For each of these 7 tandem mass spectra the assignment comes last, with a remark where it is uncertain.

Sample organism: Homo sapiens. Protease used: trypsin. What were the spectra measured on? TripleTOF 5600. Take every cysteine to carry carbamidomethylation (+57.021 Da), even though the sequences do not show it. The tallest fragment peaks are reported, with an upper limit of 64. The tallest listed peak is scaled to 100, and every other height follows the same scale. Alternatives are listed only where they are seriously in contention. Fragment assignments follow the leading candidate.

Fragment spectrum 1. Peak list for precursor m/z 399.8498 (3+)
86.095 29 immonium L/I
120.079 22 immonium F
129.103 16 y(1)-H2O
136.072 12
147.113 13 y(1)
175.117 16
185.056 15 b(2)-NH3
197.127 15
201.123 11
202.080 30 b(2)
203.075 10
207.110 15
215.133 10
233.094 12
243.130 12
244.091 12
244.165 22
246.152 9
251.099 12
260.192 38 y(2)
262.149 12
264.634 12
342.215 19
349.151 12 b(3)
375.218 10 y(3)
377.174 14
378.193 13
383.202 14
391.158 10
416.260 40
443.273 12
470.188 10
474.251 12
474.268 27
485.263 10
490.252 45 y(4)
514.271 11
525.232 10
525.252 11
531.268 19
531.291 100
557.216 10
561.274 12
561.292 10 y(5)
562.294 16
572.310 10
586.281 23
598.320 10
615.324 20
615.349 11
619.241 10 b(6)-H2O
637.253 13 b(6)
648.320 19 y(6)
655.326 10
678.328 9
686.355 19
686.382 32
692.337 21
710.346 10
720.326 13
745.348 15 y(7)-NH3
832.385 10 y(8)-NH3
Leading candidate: SNFSNSADDIK, very high, 99%
Modifications: none

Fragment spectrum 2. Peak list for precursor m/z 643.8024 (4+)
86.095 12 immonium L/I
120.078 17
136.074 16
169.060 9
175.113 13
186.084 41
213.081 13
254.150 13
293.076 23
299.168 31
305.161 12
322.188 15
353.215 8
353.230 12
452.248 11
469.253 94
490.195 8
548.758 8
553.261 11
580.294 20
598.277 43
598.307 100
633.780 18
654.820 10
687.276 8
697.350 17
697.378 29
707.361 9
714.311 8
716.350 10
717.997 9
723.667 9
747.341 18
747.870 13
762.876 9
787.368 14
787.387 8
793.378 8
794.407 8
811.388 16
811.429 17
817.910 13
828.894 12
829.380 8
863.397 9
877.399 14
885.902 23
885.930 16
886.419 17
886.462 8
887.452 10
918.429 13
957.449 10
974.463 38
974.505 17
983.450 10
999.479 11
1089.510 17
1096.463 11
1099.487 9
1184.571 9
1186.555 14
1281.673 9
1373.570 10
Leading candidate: AAQLPDMPLEELGQQVDCDRMR, low, 45%

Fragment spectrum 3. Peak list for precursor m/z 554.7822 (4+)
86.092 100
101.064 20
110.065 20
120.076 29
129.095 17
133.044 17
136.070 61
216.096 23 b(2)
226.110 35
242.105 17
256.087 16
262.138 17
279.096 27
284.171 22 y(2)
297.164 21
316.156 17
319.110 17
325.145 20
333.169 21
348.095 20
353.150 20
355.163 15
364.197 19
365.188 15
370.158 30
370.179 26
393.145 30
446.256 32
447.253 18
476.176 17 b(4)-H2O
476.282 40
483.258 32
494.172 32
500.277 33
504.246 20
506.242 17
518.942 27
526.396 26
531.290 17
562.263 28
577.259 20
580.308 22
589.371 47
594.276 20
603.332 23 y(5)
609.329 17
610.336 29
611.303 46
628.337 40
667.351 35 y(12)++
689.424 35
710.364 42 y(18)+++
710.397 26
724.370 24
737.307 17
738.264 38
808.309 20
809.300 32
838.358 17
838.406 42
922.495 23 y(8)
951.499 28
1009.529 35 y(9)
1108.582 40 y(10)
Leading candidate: SQYDYILPQVSFTAVGYHK, high, 90%
Modifications: none

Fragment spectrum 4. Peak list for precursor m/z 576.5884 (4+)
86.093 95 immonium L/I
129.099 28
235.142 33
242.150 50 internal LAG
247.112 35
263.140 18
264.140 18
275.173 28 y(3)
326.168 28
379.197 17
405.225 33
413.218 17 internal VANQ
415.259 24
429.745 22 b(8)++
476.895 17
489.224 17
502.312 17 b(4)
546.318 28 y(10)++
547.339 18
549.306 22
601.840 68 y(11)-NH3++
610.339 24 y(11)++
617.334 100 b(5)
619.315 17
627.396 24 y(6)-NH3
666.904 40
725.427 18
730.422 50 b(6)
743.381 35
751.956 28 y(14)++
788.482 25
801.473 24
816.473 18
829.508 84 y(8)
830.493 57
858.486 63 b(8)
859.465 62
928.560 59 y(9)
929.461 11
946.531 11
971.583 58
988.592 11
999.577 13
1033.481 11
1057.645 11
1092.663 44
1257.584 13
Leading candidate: KYPIDLAGLLQYVANQLKAGK, high, 90%
Modifications: none

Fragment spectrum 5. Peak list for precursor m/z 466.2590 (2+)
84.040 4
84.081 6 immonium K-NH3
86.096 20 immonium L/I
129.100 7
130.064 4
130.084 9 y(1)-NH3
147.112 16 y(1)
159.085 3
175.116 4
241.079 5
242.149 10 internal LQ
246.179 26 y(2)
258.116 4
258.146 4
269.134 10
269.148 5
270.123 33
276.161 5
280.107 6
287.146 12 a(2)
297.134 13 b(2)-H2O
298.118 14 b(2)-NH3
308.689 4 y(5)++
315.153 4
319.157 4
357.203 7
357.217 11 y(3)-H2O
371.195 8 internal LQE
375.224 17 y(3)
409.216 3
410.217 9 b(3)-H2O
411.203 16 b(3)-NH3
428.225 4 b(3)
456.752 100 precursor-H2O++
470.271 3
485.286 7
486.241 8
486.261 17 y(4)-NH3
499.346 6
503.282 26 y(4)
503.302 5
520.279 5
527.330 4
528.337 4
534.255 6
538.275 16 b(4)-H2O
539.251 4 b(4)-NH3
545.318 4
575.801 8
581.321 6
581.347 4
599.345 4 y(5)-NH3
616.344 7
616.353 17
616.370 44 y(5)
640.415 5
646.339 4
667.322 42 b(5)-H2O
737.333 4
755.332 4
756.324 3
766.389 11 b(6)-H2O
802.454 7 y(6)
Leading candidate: QWLQEVK isolated at M+1, high, 90%
Modifications: none

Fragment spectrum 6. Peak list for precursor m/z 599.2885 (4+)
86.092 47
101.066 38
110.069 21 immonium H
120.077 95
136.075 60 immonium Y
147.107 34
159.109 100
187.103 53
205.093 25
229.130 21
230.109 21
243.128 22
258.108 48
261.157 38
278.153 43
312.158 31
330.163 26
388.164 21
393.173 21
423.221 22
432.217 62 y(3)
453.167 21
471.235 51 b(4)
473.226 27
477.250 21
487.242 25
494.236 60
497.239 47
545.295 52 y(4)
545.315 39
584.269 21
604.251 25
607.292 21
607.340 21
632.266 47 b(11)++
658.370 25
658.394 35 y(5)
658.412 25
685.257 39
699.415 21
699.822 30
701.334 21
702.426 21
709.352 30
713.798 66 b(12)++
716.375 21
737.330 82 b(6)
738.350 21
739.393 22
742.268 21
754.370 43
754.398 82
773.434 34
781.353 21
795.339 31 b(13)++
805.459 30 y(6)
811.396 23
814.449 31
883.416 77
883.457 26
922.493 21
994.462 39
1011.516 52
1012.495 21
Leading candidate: RAQDEHPQEDGYYFLLQER, high, 90%
Modifications: none

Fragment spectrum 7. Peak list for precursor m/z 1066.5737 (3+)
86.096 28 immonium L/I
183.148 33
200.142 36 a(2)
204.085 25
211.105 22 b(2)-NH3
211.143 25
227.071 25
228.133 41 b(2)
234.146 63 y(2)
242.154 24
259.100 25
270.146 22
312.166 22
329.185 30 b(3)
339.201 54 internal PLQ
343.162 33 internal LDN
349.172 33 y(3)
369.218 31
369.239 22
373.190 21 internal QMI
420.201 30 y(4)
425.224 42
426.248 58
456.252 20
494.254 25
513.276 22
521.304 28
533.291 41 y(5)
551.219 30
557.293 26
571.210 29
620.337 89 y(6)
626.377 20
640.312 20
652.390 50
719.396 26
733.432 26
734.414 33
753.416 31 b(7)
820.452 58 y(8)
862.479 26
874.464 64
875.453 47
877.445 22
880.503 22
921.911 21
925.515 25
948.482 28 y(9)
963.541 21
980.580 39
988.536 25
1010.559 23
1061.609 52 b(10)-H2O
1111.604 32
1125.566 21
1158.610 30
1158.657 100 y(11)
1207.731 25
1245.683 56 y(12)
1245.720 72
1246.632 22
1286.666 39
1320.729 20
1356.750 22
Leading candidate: NLTPVLDNLVQMIQDEESPLQSLSLADSK, high, 90%
Modifications: none